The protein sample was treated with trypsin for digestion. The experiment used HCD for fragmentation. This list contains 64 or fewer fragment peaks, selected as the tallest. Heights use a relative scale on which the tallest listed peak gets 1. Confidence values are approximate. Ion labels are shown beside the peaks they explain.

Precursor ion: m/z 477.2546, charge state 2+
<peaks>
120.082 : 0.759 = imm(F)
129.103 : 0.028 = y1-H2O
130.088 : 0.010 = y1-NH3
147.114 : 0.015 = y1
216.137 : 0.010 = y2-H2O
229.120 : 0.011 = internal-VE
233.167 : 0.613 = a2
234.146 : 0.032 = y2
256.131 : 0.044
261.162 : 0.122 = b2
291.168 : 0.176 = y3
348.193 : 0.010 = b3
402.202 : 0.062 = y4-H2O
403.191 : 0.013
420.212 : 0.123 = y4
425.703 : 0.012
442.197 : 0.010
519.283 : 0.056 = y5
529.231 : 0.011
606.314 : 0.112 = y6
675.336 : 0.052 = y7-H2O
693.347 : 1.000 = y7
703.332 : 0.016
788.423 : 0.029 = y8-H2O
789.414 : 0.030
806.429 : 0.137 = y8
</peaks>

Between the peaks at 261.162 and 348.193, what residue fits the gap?
They sit 87.031 apart, and that matches serine (S) (residue mass 87.032).

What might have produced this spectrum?
FLSSVEGSK (0.99)